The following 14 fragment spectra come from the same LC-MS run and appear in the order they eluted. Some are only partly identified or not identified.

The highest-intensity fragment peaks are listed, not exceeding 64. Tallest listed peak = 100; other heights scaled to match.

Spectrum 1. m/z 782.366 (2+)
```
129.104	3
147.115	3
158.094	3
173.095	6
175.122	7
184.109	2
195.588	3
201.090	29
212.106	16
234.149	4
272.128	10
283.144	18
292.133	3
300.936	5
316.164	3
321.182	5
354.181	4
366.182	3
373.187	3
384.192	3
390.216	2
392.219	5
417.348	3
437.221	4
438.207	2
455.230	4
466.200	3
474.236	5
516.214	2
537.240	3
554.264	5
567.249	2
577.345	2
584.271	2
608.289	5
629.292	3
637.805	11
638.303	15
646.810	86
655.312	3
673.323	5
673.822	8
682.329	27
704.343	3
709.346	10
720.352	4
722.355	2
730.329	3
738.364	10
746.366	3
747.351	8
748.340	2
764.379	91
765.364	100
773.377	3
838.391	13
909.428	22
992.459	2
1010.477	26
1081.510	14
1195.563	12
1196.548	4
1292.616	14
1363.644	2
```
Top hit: AEAPNATAETSEASSK - 0.90
Annotated peaks: 147.115 is y1, 234.149 is y2, 321.182 is y3, 392.219 is y4, 709.346 is y7, 838.391 is y8, 909.428 is y9, 1010.477 is y10, 1081.510 is y11, 1195.563 is y12, 1292.616 is y13, 646.810 is y13(2+), 1363.644 is y14, 682.329 is y14(2+), 201.090 is b2, 272.128 is b3, 554.264 is b6, 655.312 is b7, 129.104 is y1-H2O, 992.459 is y10-H2O, 637.805 is y13-H2O(2+), 638.303 is y13-NH3(2+), 673.323 is y14-H2O(2+), 673.822 is y14-NH3(2+), 466.200 is b5-NH3, 537.240 is b6-NH3, 173.095 is a2, 184.109 is int. PN-CO, 212.106 is int. PN, 283.144 is int. APN, 354.181 is int. APNA, 384.192 is int. PNAT, 455.230 is int. PNATA, 584.271 is int. PNATAE

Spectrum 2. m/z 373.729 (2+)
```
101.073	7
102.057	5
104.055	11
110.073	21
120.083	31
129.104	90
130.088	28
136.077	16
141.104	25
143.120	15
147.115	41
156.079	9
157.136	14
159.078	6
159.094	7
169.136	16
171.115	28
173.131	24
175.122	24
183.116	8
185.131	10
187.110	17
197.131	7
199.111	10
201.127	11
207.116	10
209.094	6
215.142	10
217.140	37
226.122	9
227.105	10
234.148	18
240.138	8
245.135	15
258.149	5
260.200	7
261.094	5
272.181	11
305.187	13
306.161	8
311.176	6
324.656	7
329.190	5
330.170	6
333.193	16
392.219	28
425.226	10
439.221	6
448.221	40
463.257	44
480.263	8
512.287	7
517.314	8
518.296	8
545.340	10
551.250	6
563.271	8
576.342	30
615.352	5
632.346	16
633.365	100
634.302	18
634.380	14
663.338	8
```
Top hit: LGLASASK - 0.99
Annotated peaks: 147.115 is y1, 234.148 is y2, 305.187 is y3, 392.219 is y4, 463.257 is y5, 576.342 is y6, 633.365 is y7, 171.115 is b2, 129.104 is y1-H2O, 130.088 is y1-NH3, 615.352 is y7-H2O, 143.120 is a2

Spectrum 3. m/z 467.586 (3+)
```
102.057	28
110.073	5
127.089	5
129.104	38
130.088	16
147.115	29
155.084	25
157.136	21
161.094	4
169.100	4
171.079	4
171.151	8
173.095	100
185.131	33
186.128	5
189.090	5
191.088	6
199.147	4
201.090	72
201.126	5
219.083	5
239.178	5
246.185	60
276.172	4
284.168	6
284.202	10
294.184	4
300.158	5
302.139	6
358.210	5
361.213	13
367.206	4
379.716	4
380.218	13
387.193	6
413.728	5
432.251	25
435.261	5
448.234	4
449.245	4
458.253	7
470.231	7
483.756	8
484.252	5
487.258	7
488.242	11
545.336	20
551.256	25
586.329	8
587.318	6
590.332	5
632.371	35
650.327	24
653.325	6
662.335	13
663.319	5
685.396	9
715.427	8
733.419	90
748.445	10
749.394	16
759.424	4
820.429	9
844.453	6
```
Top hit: TTM[Oxidation]ALHAIAEAQK - 0.60
Annotated peaks: 147.115 is y1, 130.088 is y1-NH3, 110.073 is Imm-H

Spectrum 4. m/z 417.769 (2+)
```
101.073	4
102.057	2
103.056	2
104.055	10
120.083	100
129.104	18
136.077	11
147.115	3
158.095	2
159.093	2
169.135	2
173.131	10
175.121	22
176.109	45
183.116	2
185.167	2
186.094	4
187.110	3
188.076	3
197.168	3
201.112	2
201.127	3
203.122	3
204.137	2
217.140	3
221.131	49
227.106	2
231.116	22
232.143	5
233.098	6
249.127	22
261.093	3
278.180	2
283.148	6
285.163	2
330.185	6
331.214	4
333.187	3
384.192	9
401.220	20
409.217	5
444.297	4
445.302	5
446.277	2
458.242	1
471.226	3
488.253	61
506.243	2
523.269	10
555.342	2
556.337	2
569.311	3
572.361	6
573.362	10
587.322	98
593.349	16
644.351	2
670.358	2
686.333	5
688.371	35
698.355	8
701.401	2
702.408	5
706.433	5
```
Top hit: KIFITGR - 0.99
Annotated peaks: 175.121 is y1, 232.143 is y2, 446.277 is y4, 593.349 is y5, 706.433 is y6, 158.095 is y1-NH3, 120.083 is Imm-F
Another precursor seems to contribute: FTVSPER (2+), giving 249.127 is b2, 401.220 is y3, 488.253 is y4, 587.322 is y5, 688.371 is y6

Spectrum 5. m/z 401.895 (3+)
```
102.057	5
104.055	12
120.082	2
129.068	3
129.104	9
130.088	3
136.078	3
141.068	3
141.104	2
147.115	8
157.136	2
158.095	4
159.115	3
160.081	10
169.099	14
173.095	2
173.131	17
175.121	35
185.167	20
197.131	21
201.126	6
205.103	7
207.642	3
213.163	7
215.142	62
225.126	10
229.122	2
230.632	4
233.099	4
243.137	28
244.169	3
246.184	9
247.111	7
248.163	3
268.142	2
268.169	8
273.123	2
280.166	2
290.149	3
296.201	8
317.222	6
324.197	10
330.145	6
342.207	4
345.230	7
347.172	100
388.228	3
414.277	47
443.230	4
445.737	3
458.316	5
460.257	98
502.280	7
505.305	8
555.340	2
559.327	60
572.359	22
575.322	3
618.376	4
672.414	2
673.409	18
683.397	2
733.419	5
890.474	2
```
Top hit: TVLDSLKENGK - 0.90
Annotated peaks: 147.115 is y1, 575.322 is y5, 388.228 is y7(2+), 890.474 is y8, 445.737 is y8(2+), 502.280 is y9(2+), 201.126 is b2, 129.104 is y1-H2O, 130.088 is y1-NH3, 296.201 is b3-H2O, 173.131 is a2, 102.057 is Imm-E

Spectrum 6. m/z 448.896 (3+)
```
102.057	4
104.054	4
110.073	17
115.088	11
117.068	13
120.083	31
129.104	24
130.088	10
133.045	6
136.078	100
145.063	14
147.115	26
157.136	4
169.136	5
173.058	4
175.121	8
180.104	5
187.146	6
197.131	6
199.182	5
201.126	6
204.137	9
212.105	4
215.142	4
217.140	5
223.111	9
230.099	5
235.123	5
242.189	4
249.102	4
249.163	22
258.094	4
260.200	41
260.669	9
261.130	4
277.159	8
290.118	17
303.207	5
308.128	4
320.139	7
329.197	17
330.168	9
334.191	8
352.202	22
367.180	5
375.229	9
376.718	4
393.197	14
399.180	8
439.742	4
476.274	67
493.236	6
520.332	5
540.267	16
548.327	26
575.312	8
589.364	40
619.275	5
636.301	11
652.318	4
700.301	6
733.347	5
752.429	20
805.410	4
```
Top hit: TLHPVPC[Carbamidomethyl]FAM[Oxidation]R - 0.99
Annotated peaks: 175.121 is y1, 393.197 is y3, 540.267 is y4, 700.301 is y5, 399.180 is y6(2+), 215.142 is b2, 352.202 is b3, 548.327 is b5, 805.410 is b7, 329.197 is y3-CH4SO, 636.301 is y5-CH4SO, 367.180 is y6-CH4SO(2+), 197.131 is b2-H2O, 334.191 is b3-H2O, 187.146 is a2, 520.332 is a5, 104.054 is Imm-M, 110.073 is Imm-H, 120.083 is Imm-F, 133.045 is Imm-C(cam)
Another precursor seems to contribute: GSYITDIK (2+), giving 145.063 is b2, 147.115 is y1, 260.200 is y2, 308.128 is b3, 375.229 is y3, 476.274 is y4, 589.364 is y5, 752.429 is y6

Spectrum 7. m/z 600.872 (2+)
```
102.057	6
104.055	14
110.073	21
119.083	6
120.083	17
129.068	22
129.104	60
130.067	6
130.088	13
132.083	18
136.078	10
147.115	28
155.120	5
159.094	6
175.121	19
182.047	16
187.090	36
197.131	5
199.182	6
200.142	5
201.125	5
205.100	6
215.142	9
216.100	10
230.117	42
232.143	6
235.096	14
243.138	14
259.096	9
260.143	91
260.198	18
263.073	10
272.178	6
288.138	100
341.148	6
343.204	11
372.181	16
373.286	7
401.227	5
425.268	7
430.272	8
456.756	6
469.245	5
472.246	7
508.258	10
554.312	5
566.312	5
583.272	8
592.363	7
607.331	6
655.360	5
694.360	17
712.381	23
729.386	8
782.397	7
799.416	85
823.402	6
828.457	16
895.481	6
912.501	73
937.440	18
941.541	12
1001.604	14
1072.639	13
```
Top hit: KAAEESIVLLK - 0.90
Annotated peaks: 147.115 is y1, 260.198 is y2, 373.286 is y3, 1001.604 is y9, 1072.639 is y10, 200.142 is b2, 729.386 is b7, 828.457 is b8, 941.541 is b9, 129.104 is y1-H2O, 130.088 is y1-NH3, 592.363 is precursor-NH3(2+), 102.057 is Imm-E

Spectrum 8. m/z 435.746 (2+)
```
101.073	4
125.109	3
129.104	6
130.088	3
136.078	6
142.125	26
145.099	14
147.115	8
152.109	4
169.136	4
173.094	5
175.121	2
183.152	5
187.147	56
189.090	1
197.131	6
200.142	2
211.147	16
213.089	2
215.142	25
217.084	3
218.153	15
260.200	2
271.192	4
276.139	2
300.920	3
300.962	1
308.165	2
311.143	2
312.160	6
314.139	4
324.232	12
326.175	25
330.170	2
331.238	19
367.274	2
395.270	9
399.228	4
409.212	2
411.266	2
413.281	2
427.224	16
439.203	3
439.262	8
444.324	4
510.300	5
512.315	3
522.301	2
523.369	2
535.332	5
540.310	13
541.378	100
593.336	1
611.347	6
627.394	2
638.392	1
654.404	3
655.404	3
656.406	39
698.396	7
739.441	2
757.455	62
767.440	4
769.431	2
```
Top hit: TAYFQIK - 0.90
Annotated peaks: 147.115 is y1, 260.200 is y2, 535.332 is y4, 698.396 is y5, 769.431 is y6, 173.094 is b2, 129.104 is y1-H2O, 130.088 is y1-NH3, 145.099 is a2, 308.165 is a3, 101.073 is Imm-Q, 136.078 is Imm-Y
Another precursor seems to contribute: ITDPLIAK (2+), giving 215.142 is b2, 218.153 is y2, 330.170 is b3, 331.238 is y3, 427.224 is b4, 444.324 is y4, 540.310 is b5, 541.378 is y5, 656.406 is y6, 757.455 is y7

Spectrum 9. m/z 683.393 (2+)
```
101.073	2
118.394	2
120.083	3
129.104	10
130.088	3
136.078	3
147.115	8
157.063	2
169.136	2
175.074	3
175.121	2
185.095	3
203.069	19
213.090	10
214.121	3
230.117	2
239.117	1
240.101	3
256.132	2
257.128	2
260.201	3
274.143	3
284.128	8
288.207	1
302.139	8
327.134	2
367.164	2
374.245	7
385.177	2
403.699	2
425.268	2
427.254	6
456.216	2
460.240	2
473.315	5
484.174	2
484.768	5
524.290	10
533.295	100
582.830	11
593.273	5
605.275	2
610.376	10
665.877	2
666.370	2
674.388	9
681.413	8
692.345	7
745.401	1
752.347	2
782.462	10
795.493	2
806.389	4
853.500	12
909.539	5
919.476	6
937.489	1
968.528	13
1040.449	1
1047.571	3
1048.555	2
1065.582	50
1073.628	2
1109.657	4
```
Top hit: QQSINSGLLHLR - 0.90
Annotated peaks: 175.121 is y1, 288.207 is y2, 425.268 is y3, 795.493 is y7, 909.539 is y8, 1109.657 is y10, 257.128 is b2, 239.117 is b2-H2O, 240.101 is b2-NH3, 327.134 is b3-NH3, 101.073 is a1, 674.388 is precursor-H2O(2+)

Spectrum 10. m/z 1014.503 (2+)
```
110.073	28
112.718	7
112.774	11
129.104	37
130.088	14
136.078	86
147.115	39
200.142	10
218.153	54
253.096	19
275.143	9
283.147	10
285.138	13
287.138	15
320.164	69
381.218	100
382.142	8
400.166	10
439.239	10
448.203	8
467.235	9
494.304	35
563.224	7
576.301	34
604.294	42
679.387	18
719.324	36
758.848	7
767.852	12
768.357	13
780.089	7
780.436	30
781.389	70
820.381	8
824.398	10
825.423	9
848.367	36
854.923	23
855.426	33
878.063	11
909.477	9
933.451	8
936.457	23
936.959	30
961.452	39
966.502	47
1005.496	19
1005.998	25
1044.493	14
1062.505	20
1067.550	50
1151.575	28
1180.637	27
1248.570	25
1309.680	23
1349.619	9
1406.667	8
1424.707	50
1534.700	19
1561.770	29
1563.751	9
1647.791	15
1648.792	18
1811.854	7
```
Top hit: GVYFHDELTGETGQIYAK - 0.99
Annotated peaks: 147.115 is y1, 218.153 is y2, 381.218 is y3, 494.304 is y4, 679.387 is y6, 780.436 is y7, 909.477 is y8, 966.502 is y9, 1067.550 is y10, 1180.637 is y11, 1309.680 is y12, 1424.707 is y13, 1561.770 is y14, 781.389 is y14(2+), 854.923 is y15(2+), 936.457 is y16(2+), 320.164 is b3, 467.235 is b4, 604.294 is b5, 719.324 is b6, 848.367 is b7, 961.452 is b8, 1062.505 is b9, 1248.570 is b11, 1349.619 is b12, 1534.700 is b14, 767.852 is b14(2+), 1647.791 is b15, 824.398 is b15(2+), 130.088 is y1-NH3, 200.142 is y2-H2O, 1044.493 is b9-H2O, 758.848 is b14-H2O(2+), 129.104 is a2, 439.239 is a4, 576.301 is a5, 1005.496 is precursor-H2O(2+), 1005.998 is precursor-NH3(2+), 253.096 is int. HD, 285.138 is int. FH, 287.138 is int. TGQ, 382.142 is int. HDE, 400.166 is int. FHD, 448.203 is int. YFH, 110.073 is Imm-H, 136.078 is Imm-Y, 768.357 is b14(2+)+i, 855.426 is y15(2+)+i, 936.959 is y16(2+)+i, 1648.792 is b15+i

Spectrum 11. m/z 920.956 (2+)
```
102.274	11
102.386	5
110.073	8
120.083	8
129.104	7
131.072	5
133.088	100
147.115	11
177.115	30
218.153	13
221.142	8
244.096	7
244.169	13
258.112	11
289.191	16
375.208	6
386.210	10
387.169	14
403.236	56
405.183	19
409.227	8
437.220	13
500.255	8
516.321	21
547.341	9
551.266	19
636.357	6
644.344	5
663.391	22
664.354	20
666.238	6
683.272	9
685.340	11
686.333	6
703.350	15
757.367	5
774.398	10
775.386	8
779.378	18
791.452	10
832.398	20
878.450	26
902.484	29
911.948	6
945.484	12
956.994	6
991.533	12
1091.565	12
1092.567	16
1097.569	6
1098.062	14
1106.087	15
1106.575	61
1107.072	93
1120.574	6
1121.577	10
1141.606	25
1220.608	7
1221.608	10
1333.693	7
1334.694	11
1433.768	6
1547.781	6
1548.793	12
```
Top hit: QDLDNNPVLGMAAEEPK - 0.90
Annotated peaks: 147.115 is y1, 244.169 is y2, 832.398 is y8, 945.484 is y9, 1141.606 is y11, 244.096 is b2, 129.104 is y1-H2O, 757.367 is y7-H2O, 683.272 is b6-NH3, 911.948 is precursor-H2O(2+)

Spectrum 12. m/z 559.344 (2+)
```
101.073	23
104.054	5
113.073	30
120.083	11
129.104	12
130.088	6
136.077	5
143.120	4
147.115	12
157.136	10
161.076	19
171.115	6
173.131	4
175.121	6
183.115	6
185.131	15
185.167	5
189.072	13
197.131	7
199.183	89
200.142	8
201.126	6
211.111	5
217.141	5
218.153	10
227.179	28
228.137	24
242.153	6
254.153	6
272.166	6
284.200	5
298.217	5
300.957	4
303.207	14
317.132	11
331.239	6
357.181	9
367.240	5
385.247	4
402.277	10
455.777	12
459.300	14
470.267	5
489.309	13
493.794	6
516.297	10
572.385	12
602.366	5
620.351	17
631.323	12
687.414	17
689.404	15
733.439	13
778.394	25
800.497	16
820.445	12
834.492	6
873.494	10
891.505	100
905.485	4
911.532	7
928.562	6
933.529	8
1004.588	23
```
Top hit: ILGTLMSVGVK - 0.99
Annotated peaks: 147.115 is y1, 303.207 is y3, 402.277 is y4, 489.309 is y5, 620.351 is y6, 733.439 is y7, 834.492 is y8, 891.505 is y9, 1004.588 is y10, 227.179 is b2, 284.200 is b3, 385.247 is b4, 129.104 is y1-H2O, 130.088 is y1-NH3, 873.494 is y9-H2O, 493.794 is y10-H2O(2+), 367.240 is b4-H2O, 199.183 is a2, 143.120 is int. LG-CO, 171.115 is int. LG, 254.153 is int. LGT-H2O, 272.166 is int. LGT, 104.054 is Imm-M
Another precursor seems to contribute: GMQLDLGAIAK (2+), giving 189.072 is b2, 218.153 is y2, 317.132 is b3, 331.239 is y3, 459.300 is y5, 572.385 is y6, 687.414 is y7, 800.497 is y8, 928.562 is y9

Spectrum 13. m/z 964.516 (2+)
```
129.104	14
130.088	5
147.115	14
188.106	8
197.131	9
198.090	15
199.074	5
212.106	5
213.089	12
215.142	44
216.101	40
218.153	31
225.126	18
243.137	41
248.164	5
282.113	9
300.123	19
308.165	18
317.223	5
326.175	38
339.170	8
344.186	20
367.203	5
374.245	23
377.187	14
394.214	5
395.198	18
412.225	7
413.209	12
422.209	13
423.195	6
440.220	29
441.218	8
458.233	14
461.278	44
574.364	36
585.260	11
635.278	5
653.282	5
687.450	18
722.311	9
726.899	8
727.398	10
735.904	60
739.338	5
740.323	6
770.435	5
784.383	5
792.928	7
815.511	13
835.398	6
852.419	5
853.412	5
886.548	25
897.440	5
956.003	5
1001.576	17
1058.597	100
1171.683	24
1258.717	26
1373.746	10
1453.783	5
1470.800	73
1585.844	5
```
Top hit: ELTNPDSLGDAQILSGVAK - 0.99
Annotated peaks: 147.115 is y1, 218.153 is y2, 317.223 is y3, 374.245 is y4, 461.278 is y5, 574.364 is y6, 687.450 is y7, 815.511 is y8, 886.548 is y9, 1001.576 is y10, 1058.597 is y11, 1171.683 is y12, 1258.717 is y13, 1373.746 is y14, 1470.800 is y15, 735.904 is y15(2+), 792.928 is y16(2+), 243.137 is b2, 344.186 is b3, 458.233 is b4, 129.104 is y1-H2O, 130.088 is y1-NH3, 1453.783 is y15-NH3, 726.899 is y15-H2O(2+), 225.126 is b2-H2O, 326.175 is b3-H2O, 440.220 is b4-H2O, 653.282 is b6-NH3, 739.338 is b7-H2O, 740.323 is b7-NH3, 852.419 is b8-H2O, 853.412 is b8-NH3, 215.142 is a2, 956.003 is precursor-NH3(2+), 188.106 is int. TN-CO, 198.090 is int. TN-H2O, 212.106 is int. NP, 213.089 is int. PD, 216.101 is int. TN, 282.113 is int. PDS-H2O, 300.123 is int. PDS, 413.209 is int. PDSL, 585.260 is int. PDSLGD, 727.398 is y15-H2O(2+)+i

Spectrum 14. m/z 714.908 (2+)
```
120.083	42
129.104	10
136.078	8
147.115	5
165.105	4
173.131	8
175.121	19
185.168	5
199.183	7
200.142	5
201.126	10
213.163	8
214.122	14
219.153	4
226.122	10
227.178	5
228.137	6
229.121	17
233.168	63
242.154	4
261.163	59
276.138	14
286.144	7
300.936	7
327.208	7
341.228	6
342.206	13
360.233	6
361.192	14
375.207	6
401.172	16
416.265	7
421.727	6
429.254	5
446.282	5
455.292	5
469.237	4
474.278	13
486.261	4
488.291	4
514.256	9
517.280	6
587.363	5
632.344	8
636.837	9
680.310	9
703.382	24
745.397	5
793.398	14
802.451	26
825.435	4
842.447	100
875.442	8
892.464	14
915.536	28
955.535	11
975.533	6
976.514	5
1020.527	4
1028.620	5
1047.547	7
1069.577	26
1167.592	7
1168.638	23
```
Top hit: IFVNLPVENLDR - 0.99
Annotated peaks: 175.121 is y1, 517.280 is y4, 745.397 is y6, 842.447 is y7, 421.727 is y7(2+), 955.535 is y8, 1069.577 is y9, 1168.638 is y10, 261.163 is b2, 360.233 is b3, 474.278 is b4, 587.363 is b5, 233.168 is a2, 446.282 is a4, 200.142 is int. NL-CO, 201.126 is int. VE-CO, 214.122 is int. VN, 228.137 is int. NL, 229.121 is int. VE, 327.208 is int. VNL, 361.192 is int. FVN, 120.083 is Imm-F
Another precursor seems to contribute: GDLDILVATDVAAR (2+), giving 286.144 is b3, 401.172 is b4, 416.265 is y4, 514.256 is b5, 632.344 is y6, 703.382 is y7, 802.451 is y8, 915.536 is y9, 1028.620 is y10

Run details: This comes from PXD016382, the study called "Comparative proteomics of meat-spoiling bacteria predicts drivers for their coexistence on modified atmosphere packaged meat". Conditions of this sample: material: bacterial cells; medium: meat simulation medium; time: exponential growth phase. Peptides were generated by digestion with trypsin. Precursors were fragmented using HCD; instrument: Q Exactive HF-X.